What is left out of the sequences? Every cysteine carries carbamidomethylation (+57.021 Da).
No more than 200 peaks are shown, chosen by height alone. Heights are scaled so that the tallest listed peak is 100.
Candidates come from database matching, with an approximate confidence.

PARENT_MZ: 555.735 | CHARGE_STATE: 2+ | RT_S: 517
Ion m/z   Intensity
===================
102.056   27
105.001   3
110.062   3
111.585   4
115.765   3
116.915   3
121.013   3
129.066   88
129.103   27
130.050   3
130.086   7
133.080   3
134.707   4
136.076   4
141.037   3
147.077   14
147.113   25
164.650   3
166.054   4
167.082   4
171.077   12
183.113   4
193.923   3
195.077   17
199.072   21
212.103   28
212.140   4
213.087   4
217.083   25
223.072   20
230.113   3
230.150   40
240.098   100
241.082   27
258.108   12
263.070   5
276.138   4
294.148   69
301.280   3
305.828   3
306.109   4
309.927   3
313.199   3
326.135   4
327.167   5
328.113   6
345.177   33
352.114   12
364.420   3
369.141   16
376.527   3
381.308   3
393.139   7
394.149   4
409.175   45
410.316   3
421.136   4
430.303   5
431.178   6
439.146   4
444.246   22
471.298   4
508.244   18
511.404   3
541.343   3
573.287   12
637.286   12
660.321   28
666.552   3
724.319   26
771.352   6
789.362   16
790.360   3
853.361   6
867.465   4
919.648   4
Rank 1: EQESEVDM(+15.99)K
P(correct): 99%
Other possibilities: n/a
Modifications: oxidation on M8
Formula: C43H71N11O21S
Monoisotopic mass: 1109.4547 Da
Explained intensity: 65%
Backbone bonds with an ion: 7 of 8
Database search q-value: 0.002
Observed mass: 1109.455 Da
Order taken from the database: E1-Q2
Labelled peaks: 147.11 is y1+ +K | 294.15 is y2+ +M(+15.99) | 409.18 is y3+ +D | 508.24 is y4+ +V | 637.29 is y5+ +E | 724.32 is y6+ +S | 853.36 is y7+ +E | 258.11 is b2+ +EQ | 129.10 is y1-H2O+ | 130.09 is y1-NH3+ | 230.15 is y2-CH4SO+ | 276.14 is y2-H2O+ | 345.18 is y3-CH4SO+ | 444.25 is y4-CH4SO+ | 573.29 is y5-CH4SO+ | 660.32 is y6-CH4SO+ | 789.36 is y7-CH4SO+ | 240.10 is b2-H2O+ | 241.08 is b2-NH3+ | 369.14 is b3-H2O+ | 102.06 is a1+ | 230.11 is a2+ | 199.07 is internal ES-H2O | 217.08 is internal ES | 263.07 is internal DM(+15.99) | 431.18 is internal SEVD | 790.36 is y7-CH4SO+ isotope

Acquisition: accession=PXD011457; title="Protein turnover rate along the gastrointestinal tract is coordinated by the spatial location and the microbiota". This sample is of Mus musculus origin. Experimental condition: fraction: SAX fraction pH 3. Digested with trypsin. Fragmentation | HCD.